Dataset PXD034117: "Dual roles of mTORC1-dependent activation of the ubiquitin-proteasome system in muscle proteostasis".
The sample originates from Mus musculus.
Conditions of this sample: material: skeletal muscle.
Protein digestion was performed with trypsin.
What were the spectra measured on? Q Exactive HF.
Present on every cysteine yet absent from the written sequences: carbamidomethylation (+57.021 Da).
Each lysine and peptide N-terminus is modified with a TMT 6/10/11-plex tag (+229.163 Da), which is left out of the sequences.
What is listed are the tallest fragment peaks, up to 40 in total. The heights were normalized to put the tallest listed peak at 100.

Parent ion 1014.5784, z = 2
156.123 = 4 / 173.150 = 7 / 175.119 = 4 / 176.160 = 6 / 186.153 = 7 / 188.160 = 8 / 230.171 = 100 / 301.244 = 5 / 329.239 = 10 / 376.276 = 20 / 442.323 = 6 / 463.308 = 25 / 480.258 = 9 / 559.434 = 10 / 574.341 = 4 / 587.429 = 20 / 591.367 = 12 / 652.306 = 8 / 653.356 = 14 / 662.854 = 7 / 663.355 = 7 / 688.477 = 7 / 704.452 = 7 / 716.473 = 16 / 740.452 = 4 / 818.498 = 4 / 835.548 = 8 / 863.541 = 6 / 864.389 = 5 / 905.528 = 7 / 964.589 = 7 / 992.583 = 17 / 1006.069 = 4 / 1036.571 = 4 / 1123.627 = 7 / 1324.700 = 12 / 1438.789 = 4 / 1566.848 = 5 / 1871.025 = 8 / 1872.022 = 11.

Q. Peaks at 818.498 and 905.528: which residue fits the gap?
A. Peak-to-peak difference 87.030; matches serine (S), residue mass 87.032.

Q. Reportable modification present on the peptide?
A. No.

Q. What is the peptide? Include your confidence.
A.
#1 KEFEMSNLQSK 99%

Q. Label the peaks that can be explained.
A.
whole tag	230.171
y2	463.308
y1	376.276
b1	587.429
b4	992.583
b2	716.473
b7	1324.700
y3	591.367
a1	559.434
a3	835.548
a2	688.477
a4	964.589
b7^2 M+1	663.355
y6	905.528
b7^2	662.854
y4	704.452
b5	1123.627
b3	863.541
y7	1036.571
parent-NH3^2	1006.069
y3-NH3	574.341
y5	818.498

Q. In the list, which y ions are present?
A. y1, y2, y3, y4, y5, y6 and y7.